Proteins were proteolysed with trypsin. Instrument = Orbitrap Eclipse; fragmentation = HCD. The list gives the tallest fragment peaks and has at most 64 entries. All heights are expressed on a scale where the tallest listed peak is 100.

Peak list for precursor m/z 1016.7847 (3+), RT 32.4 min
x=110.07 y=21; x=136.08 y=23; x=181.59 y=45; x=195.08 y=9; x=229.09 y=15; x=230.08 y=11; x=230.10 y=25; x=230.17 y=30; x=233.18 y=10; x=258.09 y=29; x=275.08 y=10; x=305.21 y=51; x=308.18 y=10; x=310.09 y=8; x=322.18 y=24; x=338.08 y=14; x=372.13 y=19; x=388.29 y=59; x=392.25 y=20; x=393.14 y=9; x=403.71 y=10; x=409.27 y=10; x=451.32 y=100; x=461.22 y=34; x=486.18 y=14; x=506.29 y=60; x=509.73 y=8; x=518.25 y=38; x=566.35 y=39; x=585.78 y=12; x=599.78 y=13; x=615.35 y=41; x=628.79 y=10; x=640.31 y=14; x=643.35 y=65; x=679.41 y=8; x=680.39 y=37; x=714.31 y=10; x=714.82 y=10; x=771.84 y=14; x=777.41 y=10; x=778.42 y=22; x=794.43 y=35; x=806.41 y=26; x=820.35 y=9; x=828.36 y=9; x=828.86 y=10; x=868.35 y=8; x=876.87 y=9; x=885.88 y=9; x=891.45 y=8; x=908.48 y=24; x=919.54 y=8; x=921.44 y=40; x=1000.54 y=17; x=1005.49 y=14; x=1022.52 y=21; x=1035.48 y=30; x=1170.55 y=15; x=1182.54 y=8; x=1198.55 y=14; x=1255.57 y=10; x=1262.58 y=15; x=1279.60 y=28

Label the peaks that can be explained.
y1 +K[+304.2071] 451.32, y2 +D 566.35, y3 +N 680.39, y4 +N 794.43, y5 +N 908.48, y6 +N 1022.52, y7 +C[+57.0215] 1182.54, y8 +P 1279.60, y8++ 640.31, b1 +[+304.2071]-S 392.25, b2 +N 506.29, b3 +H 643.35, b3++ 322.18, b4 +Y 806.41, b4++ 403.71, b5 +D 921.44, b5++ 461.22, b6 +N 1035.48, b6++ 518.25, b7 +Y 1198.55, b7++ 599.78, b8 +G 1255.57, b10++ +GD 714.31, b12++ +NN 828.36, y4-NH3 777.41, y5-NH3 891.45, y6-NH3 1005.49, y8-NH3 1262.58, b6-NH3++ 509.73, b13-NH3++ 876.87, a3 615.35, a4 778.42, a7 1170.55, int. NN 229.09, int. DN 230.08, int. PC[+57.0215]-CO 230.10, int. PC[+57.0215] 258.09, int. C[+57.0215]N 275.08, int. NPC[+57.0215] 372.13, int. YDN 393.14, int. NNPC[+57.0215] 486.18, immonium H 110.07, immonium Y 136.08, intact tag 305.21, b10++ 13C 714.82, b12++ 13C 828.86

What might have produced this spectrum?
[+304.2071]-SNHYDNYGGDNNNPC[+57.0215]NNNNDK[+304.2071], probability 0.99

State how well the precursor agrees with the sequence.
The m/z should be 1016.7843 in theory, so the error is +0.4 ppm.

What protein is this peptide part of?
1-deoxy-D-xylulose-5-phosphate synthase (PF3D7_1337200, Q8IDW0), residues 290 to 310.